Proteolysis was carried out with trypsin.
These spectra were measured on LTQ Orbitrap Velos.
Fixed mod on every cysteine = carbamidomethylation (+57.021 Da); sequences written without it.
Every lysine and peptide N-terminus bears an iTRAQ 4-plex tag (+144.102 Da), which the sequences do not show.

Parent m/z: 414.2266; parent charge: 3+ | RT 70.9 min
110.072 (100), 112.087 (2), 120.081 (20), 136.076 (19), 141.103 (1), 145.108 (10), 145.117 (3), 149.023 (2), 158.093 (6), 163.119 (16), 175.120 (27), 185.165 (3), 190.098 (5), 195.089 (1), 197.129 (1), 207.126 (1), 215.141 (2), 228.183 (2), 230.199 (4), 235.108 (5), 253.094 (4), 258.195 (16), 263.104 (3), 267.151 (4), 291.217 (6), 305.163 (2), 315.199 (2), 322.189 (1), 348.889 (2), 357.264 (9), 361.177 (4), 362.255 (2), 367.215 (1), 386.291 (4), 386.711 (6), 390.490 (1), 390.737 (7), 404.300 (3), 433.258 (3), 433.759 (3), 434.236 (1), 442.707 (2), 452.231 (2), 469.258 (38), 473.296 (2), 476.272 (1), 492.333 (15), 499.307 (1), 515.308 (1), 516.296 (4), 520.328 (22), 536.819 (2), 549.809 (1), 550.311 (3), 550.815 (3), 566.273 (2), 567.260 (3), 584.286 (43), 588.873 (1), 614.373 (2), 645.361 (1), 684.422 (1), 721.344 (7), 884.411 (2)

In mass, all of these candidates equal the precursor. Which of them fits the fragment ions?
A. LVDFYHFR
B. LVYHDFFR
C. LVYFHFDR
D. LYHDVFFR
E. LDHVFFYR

B, which is LVYHDFFR.

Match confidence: 99%
Peaks accounted for: y1 (175.12), y2 (322.19), y3 (469.26), y4 (584.29), y5 (721.34), y5^2 (361.18), y6 (884.41), y6^2 (442.71), b1 (258.20), b2 (357.26), b3 (520.33), b5^2 (386.71), y1-17 (158.09), y2-17 (305.16), y3-17 (452.23), y4-18 (566.27), y4-17 (567.26), a1 (230.20), a3 (492.33), internal DF-28 (235.11), internal HD (253.09), internal DF (263.10), imm. H (110.07), imm. R-17 (112.09), imm. F (120.08), imm. Y (136.08), intact tag (145.11)